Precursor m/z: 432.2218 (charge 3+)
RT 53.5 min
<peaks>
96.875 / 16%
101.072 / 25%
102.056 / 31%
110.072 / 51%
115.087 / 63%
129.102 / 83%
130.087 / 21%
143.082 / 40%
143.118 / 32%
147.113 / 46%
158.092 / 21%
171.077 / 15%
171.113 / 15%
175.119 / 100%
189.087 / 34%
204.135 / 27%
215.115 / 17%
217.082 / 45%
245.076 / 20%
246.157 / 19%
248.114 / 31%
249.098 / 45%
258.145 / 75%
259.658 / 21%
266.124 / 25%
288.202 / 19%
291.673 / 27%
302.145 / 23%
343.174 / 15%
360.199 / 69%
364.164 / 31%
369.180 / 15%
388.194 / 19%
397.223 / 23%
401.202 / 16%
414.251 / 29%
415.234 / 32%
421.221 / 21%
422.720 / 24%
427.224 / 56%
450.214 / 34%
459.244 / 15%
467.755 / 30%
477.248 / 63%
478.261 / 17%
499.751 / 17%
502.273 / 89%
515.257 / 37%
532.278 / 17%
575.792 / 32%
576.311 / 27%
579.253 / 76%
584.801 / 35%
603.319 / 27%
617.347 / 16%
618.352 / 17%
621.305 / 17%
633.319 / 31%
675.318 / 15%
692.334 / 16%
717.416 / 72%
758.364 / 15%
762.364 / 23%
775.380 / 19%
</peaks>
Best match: QHPLTDTAANAR - 99%
Modifications: none | Theoretical neutral mass: 1293.6426 Da | Error: +0.8 ppm | Share of listed intensity explained: 27% | Observed mass: 1293.644 Da | Order taken from the database: Q1-H2, P3-D6
Ion assignments:
a(1): 101.07
H immonium: 110.07
y(1)-NH3: 158.09
y(1): 175.12
y(2): 246.16
b(2)-H2O: 248.11
b(2)-NH3: 249.10
b(2): 266.12
y(3)-NH3: 343.17
y(3): 360.20
b(7)-H2O++: 388.19
y(5): 502.27
y(6): 603.32
b(6): 692.33
b(7)-H2O: 775.38

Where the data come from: Sample conditions: organism: Synechococcus; treatment: cyanophage infection. For digestion, trypsin was used. Instrument: Q Exactive, HCD.